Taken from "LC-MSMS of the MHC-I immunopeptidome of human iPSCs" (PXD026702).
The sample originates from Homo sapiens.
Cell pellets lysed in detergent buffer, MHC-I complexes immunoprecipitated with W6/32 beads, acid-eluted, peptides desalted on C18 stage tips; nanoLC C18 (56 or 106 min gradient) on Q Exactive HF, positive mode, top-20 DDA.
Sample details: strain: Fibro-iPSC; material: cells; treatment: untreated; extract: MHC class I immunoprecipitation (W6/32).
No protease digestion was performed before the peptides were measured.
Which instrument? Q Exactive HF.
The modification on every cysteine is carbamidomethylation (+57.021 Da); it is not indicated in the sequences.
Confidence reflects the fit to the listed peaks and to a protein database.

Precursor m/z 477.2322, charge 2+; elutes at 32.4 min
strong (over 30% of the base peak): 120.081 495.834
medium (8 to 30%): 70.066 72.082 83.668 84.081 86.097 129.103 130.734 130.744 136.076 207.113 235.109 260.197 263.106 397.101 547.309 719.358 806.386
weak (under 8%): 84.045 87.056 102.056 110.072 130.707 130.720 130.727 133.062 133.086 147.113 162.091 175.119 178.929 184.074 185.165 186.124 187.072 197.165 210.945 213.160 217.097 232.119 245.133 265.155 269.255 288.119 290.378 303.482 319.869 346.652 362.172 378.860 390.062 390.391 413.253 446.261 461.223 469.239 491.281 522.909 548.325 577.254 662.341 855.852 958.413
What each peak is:
  147.113 y1
  260.197 y2
  446.261 y4
  547.309 y5
  662.341 y6
  719.358 y7
  806.386 y8
  235.109 b2
  129.103 y1-H2O
  265.155 y5-H2O 2+
  217.097 b2-H2O
  207.113 a2
  187.072 internal GE
  288.119 internal TGE
  84.045 imm. E-H2O
  84.081 imm. K-NH3
  86.097 imm. L/I
  102.056 imm. E
  120.081 imm. F
Peptide candidates:
* FSGDTGEIK | confident
Mods: none; Chemical formula: C41H64N10O16; Intensity explained: 51%; Bonds covered: 7 of 8; Observed mass: 952.450 Da